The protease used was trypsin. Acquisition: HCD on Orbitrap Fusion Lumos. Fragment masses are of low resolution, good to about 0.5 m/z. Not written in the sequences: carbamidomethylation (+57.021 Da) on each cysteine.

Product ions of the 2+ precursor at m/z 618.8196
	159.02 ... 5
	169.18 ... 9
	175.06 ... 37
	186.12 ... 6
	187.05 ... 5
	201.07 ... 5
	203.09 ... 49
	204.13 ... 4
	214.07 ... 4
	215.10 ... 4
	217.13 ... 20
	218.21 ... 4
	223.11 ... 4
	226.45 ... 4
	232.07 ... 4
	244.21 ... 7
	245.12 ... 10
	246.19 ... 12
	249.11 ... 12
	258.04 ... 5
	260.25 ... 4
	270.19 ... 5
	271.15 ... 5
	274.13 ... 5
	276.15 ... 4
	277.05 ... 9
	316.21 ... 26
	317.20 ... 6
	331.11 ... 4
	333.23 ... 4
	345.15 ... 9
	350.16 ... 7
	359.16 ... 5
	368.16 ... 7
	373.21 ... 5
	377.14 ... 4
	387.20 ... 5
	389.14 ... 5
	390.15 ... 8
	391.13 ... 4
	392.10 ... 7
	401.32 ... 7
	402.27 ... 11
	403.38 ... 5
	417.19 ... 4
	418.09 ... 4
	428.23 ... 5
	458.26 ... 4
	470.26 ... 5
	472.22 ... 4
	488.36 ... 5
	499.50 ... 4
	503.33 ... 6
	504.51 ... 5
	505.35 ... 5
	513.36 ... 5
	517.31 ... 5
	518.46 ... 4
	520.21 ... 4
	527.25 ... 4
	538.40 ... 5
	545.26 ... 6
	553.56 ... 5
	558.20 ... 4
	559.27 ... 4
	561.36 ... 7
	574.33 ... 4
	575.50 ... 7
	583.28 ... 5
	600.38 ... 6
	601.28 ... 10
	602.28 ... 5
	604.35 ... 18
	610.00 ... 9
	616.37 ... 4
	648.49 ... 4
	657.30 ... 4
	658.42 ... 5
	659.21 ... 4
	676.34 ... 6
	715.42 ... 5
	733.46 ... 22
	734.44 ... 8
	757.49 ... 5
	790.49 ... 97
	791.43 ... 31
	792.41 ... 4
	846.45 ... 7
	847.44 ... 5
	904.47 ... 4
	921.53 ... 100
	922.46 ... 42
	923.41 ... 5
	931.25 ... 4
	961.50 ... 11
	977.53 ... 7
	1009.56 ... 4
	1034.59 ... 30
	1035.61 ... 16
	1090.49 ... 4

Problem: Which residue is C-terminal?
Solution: Lysine (K).

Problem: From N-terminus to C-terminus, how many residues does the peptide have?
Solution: Residue count: 12.

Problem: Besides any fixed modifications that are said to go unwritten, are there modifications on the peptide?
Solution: No reportable modification.

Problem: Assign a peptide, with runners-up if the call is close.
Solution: AMIMGETTGVVK
Confidence: 99%

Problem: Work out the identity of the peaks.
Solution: 175.06 a2 | 203.09 b2 | 246.19 y2 | 316.21 b3 | 345.15 y3 | 402.27 y4 | 503.33 y5 | 604.35 y6 | 610.00 precursor-H2O^2 | 715.42 y7-H2O | 733.46 y7 | 790.49 y8 | 791.43 y8+i | 904.47 y9-NH3 | 921.53 y9 | 922.46 y9+i | 1034.59 y10 | 1035.61 y10+i | 1090.49 b11

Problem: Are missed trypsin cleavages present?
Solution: None.

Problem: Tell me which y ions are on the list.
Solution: y2, y3, y4, y5, y6, y7, y8, y9 and y10.